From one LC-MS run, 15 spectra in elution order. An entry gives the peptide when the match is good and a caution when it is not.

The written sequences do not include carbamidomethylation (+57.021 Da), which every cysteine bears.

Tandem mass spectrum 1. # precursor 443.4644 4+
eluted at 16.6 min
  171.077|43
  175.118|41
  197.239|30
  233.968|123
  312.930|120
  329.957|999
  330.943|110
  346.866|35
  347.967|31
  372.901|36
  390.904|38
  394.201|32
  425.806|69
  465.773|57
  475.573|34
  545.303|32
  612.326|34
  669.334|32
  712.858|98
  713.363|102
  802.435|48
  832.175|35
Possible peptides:
* MNTSDYEKEKLQER | good, 90%
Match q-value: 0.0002 | Observed mass: 1769.828 Da
Peak identities: 175.118: y1; 465.773: y7^2; 475.573: y11^3; 545.303: y4; 669.334: y10^2; 712.858: y11^2; 713.363: y11^2 13C; 802.435: y6

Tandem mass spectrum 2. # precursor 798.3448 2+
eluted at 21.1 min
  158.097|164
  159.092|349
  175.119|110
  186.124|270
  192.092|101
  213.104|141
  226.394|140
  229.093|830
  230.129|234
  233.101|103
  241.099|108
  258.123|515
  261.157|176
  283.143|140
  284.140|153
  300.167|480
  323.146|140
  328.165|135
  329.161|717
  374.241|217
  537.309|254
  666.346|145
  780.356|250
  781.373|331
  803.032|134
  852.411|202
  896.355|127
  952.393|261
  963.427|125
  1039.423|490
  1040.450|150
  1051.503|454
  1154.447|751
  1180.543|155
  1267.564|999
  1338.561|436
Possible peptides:
* WAAIDSSSSEEEER | good, 90%
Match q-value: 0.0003 | Observed mass: 1594.675 Da
Peak identities: 159.092: immonium W; 175.119: y1; 230.129: a2; 258.123: b2; 329.161: b3; 952.393: y8; 1039.423: y9; 1154.447: y10; 1338.561: y12
Likely interfering peptide: GGNVSEAQADEYLNK (2+, m/z 797.87): 229.093: b3; 261.157: y2; 374.241: y3; 666.346: y5; 781.373: y6; 852.411: y7; 1051.503: y9; 1180.543: y10

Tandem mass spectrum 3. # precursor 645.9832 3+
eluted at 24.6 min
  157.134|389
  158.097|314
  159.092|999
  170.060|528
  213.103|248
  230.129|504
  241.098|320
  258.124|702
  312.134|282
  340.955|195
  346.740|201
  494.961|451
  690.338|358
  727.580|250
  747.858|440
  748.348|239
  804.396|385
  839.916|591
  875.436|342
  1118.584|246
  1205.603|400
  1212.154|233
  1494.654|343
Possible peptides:
* WAAIDSSSSEEEERVIK | good, 90%
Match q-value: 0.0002 | Observed mass: 1934.928 Da
Peak identities: 159.092: immonium W; 230.129: a2; 258.124: b2; 690.338: y12^2; 747.858: y13^2; 804.396: y14^2; 839.916: y15^2; 875.436: y16^2; 1118.584: y9; 1205.603: y10

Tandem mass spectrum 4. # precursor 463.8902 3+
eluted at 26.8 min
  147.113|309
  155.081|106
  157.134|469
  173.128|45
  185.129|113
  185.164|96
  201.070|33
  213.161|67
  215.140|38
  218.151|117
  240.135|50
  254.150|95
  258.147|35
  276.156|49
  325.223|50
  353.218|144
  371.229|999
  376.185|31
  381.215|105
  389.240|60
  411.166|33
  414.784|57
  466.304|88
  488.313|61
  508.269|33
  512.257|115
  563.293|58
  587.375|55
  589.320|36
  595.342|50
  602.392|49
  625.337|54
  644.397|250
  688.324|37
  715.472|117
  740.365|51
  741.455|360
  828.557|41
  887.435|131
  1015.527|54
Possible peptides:
* MDQKFDLMYAK | firm, 99%
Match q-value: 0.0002 | Observed mass: 1388.649 Da
Peak identities: 147.113: y1; 218.151: y2; 376.185: int. FDL; 381.215: y3; 508.269: y8^2; 512.257: y4; 563.293: y9-H2O^2; 625.337: y5; 740.365: y6; 887.435: y7; 1015.527: y8
Likely interfering peptide: ALPGVVIEK (2+, m/z 463.29): 185.129: b2; 276.156: y2; 389.240: y3; 488.313: y4; 587.375: y5; 644.397: y6; 741.455: y7

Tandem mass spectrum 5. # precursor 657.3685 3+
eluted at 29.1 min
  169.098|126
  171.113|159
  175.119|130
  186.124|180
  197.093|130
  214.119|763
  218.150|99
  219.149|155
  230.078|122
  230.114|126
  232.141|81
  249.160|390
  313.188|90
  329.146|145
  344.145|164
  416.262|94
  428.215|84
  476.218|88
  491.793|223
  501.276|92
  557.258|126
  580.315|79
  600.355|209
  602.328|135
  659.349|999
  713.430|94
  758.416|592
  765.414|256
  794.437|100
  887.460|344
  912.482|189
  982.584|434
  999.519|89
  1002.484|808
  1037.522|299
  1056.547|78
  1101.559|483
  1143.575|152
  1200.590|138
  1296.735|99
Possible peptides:
* FVDNVVSGGIPINQNIKR | tentative, 60%
* anything else | tentative, 40%
Observed mass: 1969.084 Da
Peak identities: 175.119: y1; 219.149: a2; 476.218: b4; 491.793: y8^2; 982.584: y8; 1296.735: y12
Likely interfering peptide: VNVDEVGGEALGR (2+, m/z 657.84): 214.119: b2; 232.141: y2; 313.188: b3; 416.262: y4; 428.215: b4; 557.258: b5; 602.328: y6; 659.349: y7; 758.416: y8; 887.460: y9; 1002.484: y10; 1101.559: y11

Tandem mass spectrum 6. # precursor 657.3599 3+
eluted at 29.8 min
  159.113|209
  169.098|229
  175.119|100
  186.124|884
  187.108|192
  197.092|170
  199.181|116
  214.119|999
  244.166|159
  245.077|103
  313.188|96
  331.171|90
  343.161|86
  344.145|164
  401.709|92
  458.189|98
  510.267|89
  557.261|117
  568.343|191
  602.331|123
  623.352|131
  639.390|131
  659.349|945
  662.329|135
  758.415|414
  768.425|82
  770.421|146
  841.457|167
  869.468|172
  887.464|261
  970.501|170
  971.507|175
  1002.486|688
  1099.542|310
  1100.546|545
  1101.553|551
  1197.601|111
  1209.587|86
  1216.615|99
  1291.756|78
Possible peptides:
* VSPEEHPVLLTEAPLNPK | good, 90%
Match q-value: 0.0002 | Observed mass: 1969.058 Da
Peak identities: 159.113: a2; 169.098: b2-H2O; 187.108: b2; 244.166: y2; 568.343: y5; 639.390: y6; 768.425: y7; 770.421: y14-H2O^2; 869.468: y8; 970.501: b9-H2O; 971.507: b9-H2O 13C; 1291.756: y12
Likely interfering peptide: VNVDEVGGEALGR (2+, m/z 657.84): 175.119: y1; 214.119: b2; 313.188: b3; 659.349: y7; 758.415: y8; 887.464: y9; 1002.486: y10; 1101.553: y11

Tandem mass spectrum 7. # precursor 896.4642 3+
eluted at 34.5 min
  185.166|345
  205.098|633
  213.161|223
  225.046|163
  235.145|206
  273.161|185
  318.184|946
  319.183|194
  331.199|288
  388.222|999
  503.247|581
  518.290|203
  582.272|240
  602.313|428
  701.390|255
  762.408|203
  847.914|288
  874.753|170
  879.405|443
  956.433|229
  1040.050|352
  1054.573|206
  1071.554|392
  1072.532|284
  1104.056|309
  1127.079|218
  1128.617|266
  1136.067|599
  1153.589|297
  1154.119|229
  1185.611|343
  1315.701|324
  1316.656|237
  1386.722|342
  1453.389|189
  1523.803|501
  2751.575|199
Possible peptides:
* FGIVEGLM[+15.9949]TTVHASTANQLVVDGPSK | good, 90%
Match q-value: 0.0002 | Observed mass: 2686.371 Da
Peak identities: 185.166: int. IV-CO; 205.098: b2; 213.161: int. IV; 318.184: b3; 331.199: y3; 388.222: y4; 503.247: y5; 602.313: y6; 701.390: y7; 762.408: y15^2; 1071.554: y21^2; 1127.079: y22-H2O^2; 1136.067: y22^2; 1185.611: y23^2; 1315.701: y13; 1386.722: y14; 1523.803: y15

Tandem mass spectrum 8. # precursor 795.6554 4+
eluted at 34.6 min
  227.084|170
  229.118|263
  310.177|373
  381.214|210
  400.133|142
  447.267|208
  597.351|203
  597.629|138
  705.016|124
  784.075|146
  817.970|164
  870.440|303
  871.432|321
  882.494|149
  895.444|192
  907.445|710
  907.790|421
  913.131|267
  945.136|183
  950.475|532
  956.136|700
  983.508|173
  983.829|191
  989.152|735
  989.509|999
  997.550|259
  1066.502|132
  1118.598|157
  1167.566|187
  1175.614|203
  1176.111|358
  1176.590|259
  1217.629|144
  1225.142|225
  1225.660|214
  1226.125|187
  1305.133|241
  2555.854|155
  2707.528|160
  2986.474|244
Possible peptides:
* TLVEQCVNNDKDELTVEERNLLSVAYK | good, 90%
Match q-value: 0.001 | Observed mass: 3178.592 Da
Peak identities: 310.177: y2; 381.214: y3; 784.075: y20^3; 817.970: y14^2; 870.440: y22^3; 882.494: y15^2; 913.131: y23^3; 956.136: y24^3; 989.152: y25^3; 1118.598: y19^2; 1175.614: y20^2; 1176.111: y20^2 13C; 1225.142: y21^2; 1305.133: y22^2

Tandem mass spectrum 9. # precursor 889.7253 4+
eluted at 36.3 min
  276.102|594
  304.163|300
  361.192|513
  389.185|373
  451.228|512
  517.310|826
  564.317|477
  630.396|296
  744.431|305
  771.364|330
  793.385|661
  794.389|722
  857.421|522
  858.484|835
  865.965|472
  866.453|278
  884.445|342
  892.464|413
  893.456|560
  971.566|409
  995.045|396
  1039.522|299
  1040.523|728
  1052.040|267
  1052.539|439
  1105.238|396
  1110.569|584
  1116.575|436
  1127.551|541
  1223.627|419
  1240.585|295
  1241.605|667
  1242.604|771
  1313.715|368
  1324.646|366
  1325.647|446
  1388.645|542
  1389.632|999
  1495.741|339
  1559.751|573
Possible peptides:
* IIPDKTNNTLTIEDSGIGMTKNDLINNLGTIAR | good, 90%
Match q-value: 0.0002 | Observed mass: 3554.872 Da
Peak identities: 361.192: int. MTK; 517.310: y5; 630.396: y6; 744.431: y7; 858.484: y8; 865.965: y16^2; 971.566: y9; 1052.040: y20^2; 1052.539: y20^2 13C; 1110.569: y31^3; 1116.575: y21^2; 1223.627: y23^2; 1313.715: y12

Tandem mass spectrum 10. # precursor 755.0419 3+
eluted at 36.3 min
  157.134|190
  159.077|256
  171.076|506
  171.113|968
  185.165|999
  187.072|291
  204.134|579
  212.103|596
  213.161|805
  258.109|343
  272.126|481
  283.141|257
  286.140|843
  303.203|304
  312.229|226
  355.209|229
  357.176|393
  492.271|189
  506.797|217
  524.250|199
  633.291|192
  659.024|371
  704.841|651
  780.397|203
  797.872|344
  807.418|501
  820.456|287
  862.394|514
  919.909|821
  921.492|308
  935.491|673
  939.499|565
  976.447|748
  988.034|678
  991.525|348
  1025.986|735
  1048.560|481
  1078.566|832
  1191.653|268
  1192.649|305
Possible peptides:
* LVVLDEADMMTEDAQSALRR | good, 90%
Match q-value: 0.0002 | Observed mass: 2262.104 Da
Peak identities: 185.165: a2; 213.161: b2; 312.229: b3; 704.841: y12^2; 797.872: y14^2; 862.394: y15^2; 919.909: y16^2; 976.447: y17^2; 1025.986: y18^2
Likely interfering peptide: VADALTNAVAHVDDM[+15.9949]PNALSALSDLHAHK (4+, m/z 753.88): 171.113: b2; 286.140: b3; 355.209: y3; 357.176: b4; 492.271: y4; 807.418: y7; 1078.566: y10; 1191.653: y11

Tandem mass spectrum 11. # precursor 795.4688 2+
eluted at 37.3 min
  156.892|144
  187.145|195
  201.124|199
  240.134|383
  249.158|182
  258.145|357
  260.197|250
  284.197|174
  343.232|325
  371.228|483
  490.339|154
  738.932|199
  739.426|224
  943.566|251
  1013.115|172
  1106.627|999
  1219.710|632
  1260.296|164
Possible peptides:
* ISGLIYEEIRGVLK | firm, 99%
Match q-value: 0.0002 | Observed mass: 1588.923 Da
Peak identities: 201.124: b2; 240.134: b3-H2O; 258.145: b3; 260.197: y2; 284.197: int. GLI; 343.232: a4; 371.228: b4; 738.932: y13^2; 943.566: y8; 1106.627: y9; 1219.710: y10

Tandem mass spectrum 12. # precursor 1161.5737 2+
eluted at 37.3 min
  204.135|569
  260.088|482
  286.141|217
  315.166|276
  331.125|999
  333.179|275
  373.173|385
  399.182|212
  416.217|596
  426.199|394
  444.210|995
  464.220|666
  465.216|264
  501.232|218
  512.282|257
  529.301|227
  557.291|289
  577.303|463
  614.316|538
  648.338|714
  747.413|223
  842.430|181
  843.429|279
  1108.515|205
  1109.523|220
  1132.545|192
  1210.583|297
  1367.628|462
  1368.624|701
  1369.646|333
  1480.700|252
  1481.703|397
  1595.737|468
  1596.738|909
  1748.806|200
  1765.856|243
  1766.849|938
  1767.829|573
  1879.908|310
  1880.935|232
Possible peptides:
* ASGDIIGIDLGTTNSCVAIMEGK | firm, 99%
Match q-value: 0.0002 | Observed mass: 2321.133 Da
Peak identities: 204.135: y2; 260.088: int. SGD; 286.141: int. GDI; 315.166: y3-H2O; 331.125: b4; 333.179: y3; 373.173: int. SGDI; 416.217: a5; 426.199: b5-H2O; 444.210: b5; 464.220: y4; 529.301: a6; 557.291: b6; 577.303: y5; 614.316: b7; 648.338: y6; 747.413: y7; 842.430: b9; 1108.515: y10; 1109.523: y10 13C; 1367.628: y13; 1368.624: y13 13C; 1480.700: y14; 1481.703: y14 13C; 1595.737: y15; 1748.806: y17-NH3; 1765.856: y17

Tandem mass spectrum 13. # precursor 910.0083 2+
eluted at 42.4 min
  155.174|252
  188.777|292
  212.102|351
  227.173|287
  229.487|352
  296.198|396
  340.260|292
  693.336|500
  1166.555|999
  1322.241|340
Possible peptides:
* ILLISLPGAFTPTCSTK | good, 90%
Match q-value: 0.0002 | Observed mass: 1818.002 Da
Peak identities: 227.173: b2; 340.260: b3; 693.336: y6; 1166.555: y11

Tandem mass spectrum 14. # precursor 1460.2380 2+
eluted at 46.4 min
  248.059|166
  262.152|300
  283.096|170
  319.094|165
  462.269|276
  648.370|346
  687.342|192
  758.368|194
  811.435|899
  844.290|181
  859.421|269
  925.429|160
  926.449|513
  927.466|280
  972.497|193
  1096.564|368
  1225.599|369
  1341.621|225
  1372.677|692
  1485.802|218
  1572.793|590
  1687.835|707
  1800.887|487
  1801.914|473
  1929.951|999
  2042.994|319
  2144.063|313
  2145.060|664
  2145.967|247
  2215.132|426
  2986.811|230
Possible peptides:
* TLSSSTQATIEIDSLFEGIDYSVTVSR | firm, 99%
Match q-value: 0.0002 | Observed mass: 2918.461 Da
Peak identities: 262.152: y2; 462.269: y4; 648.370: y6; 687.342: b7-H2O; 758.368: b8-H2O; 811.435: y7; 859.421: b9-H2O; 926.449: y8; 972.497: b10-H2O; 1096.564: y10; 1225.599: y11; 1372.677: y12; 1572.793: y14; 1687.835: y15; 1800.887: y16; 1929.951: y17; 2042.994: y18; 2144.063: y19; 2145.060: y19 13C; 2215.132: y20

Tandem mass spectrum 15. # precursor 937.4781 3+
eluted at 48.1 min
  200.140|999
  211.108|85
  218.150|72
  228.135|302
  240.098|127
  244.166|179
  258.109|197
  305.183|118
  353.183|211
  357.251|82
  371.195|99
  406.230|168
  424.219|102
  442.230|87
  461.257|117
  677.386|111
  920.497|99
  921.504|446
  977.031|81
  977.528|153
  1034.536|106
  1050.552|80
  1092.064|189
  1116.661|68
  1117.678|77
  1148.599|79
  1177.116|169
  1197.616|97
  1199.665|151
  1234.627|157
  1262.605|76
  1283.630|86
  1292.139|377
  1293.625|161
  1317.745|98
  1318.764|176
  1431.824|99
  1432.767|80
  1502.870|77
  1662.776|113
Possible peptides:
* NLDDGIDDIMLRELFEPFGTITSAK | good, 90%
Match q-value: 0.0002 | Observed mass: 2809.412 Da
Peak identities: 200.140: a2; 211.108: b2-NH3; 218.150: y2; 228.135: b2; 305.183: y3; 406.230: y4; 461.257: y9^2; 677.386: y7; 920.497: y16^2; 921.504: y9; 977.031: y17^2; 977.528: y17^2 13C; 1034.536: y18^2; 1050.552: y10; 1092.064: y19^2; 1148.599: y20^2; 1177.116: y21^2; 1197.616: y11; 1234.627: y22^2; 1283.630: y23-NH3^2; 1292.139: y23^2

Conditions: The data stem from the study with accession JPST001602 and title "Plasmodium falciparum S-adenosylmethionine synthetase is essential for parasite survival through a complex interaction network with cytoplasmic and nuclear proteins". The study characterises S-adenosylmethionine synthetase (PfSAMS) of Plasmodium falciparum with a conditional knockdown and proximity-dependent biotin identification (BioID). Parasite lines expressing PfSAMS fused to GFP-BirA were biotin-labelled, and biotinylated proteins from schizonts or gametocytes were enriched on streptavidin and compared with controls to define the PfSAMS interaction network. Sample conditions: organism: Plasmodium falciparum; strain: NF54; extract: streptavidin pull-down of biotinylated proteins; method: nanoLC-MS/MS Orbitrap Exploris 480 DDA positive mode. Protease: trypsin. The method of fragmentation was HCD.